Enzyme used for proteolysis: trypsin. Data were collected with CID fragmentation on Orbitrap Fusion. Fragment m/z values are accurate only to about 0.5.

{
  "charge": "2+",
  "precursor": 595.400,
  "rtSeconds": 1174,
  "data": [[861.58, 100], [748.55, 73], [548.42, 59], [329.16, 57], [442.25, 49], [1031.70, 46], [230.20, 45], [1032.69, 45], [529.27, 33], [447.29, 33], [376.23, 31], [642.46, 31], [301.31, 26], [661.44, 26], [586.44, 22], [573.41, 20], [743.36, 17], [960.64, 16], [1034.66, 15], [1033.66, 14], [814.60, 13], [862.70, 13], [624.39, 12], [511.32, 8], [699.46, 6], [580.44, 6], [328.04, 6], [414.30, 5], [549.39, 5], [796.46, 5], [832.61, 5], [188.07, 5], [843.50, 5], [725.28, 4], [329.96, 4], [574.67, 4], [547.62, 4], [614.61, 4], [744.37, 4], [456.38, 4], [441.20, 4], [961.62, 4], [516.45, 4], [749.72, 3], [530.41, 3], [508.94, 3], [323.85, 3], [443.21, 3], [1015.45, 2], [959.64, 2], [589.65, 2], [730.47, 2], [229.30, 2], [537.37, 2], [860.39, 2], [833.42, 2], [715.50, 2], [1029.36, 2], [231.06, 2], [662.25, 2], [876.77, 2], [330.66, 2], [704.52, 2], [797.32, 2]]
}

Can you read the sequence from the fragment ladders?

Converting the precursor at m/z 595.400 (2+) to neutral mass gives 1188.785 Da.

y series, read from the C-terminus, beginning at water plus a proton (19.018):
y1 376.23: +357.21 = K(+229.16)
y2 447.29: +71.06 = A
y3 548.42: +101.13 = T
y4 661.44: +113.02 = L/I
y5 748.55: +87.11 = S
y6 861.58: +113.03 = L/I
From the end of the y ladder to the whole peptide (MH+): 328.21 = V with the terminal +229.16

b series (read from the N-terminus; start 1.007, a proton):
b1 329.16: +328.15 = V with the terminal +229.16
b2 442.25: +113.09 = L/I
b3 529.27: +87.02 = S
b4 642.46: +113.19 = L/I
b5 743.36: +100.90 = T
b6 814.60: +71.24 = A
Remaining mass between the last b ion and MH+ - H2O: 357.18 = K(+229.16)

With a calculated mass of 1188.785 Da, (tmt)-VLSITAK(tmt) is the matched peptide. These steps cannot tell L from I.

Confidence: 99%
Fragment annotation: a1 at 301.31 | b1 at 329.16 | y1 at 376.23 | a2 at 414.30 | b2 at 442.25 | b2 iso1 at 443.21 | y2 at 447.29 | b3-H2O at 511.32 | b3 at 529.27 | y3 at 548.42 | y3 iso1 at 549.39 | parent-H2O^2 at 586.44 | b4-H2O at 624.39 | b4 at 642.46 | y4 at 661.44 | y4 iso1 at 662.25 | a5 at 715.50 | y5-H2O at 730.47 | b5 at 743.36 | b5 iso1 at 744.37 | y5 at 748.55 | y5 iso1 at 749.72 | b6-H2O at 796.46 | b6-H2O iso1 at 797.32 | b6 at 814.60 | y6-H2O at 843.50 | y6 at 861.58 | y6 iso1 at 862.70